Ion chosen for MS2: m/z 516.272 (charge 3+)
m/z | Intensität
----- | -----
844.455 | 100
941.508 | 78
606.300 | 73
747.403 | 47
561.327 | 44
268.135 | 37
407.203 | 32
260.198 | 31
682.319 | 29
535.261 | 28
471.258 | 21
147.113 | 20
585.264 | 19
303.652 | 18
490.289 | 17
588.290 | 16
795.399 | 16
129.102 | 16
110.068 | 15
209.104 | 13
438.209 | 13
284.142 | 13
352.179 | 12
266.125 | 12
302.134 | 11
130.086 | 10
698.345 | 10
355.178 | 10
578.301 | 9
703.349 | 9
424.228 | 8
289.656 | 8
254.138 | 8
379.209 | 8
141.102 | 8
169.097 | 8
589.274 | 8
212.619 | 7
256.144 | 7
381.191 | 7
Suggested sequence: PATHQAPPWATEIK
Estimated confidence: 99%
Modified residues: none
Calculated mass: 1545.7940 Da
Bonds covered: 10 of 13
From protein: Haloacid dehalogenase (SMACR_03106, A0A8S8ZY02)
Protein positions: 2-15
Organism: Sordaria macrospora
Annotation: 129.102 (y1-H2O) | 130.086 (y1-NH3) | 141.102 (a2) | 147.113 (y1) | 169.097 (b2) | 256.144 (internal PW-CO) | 260.198 (y2) | 266.125 (internal HQ) | 268.135 (b5++) | 284.142 (internal PW) | 302.134 (internal ATE) | 303.652 (b6++) | 352.179 (b7++) | 355.178 (internal PWA) | 379.209 (a4) | 381.191 (internal PPW) | 407.203 (b4) | 438.209 (internal ATHQ) | 471.258 (y8++) | 490.289 (y4) | 535.261 (b5) | 561.327 (y5) | 578.301 (a6) | 585.264 (internal PWATE) | 588.290 (b6-H2O) | 589.274 (b6-NH3) | 606.300 (b6) | 682.319 (internal PPWATE) | 703.349 (b7) | 747.403 (y6) | 844.455 (y7) | 941.508 (y8)

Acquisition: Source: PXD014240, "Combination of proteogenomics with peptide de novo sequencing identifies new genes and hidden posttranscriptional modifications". Sample species: Sordaria macrospora. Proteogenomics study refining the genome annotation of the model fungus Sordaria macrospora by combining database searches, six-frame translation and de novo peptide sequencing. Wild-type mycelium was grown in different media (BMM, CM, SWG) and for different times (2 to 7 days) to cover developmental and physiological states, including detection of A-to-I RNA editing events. Recorded for this sample: strain: R19027 (wild type); genotype: wild type; genome: PRJNA391581; material: mycelium; time: 7 days; medium: BMM liquid medium; method: trypsin digestion, pH 8. The protein sample was treated with trypsin for digestion.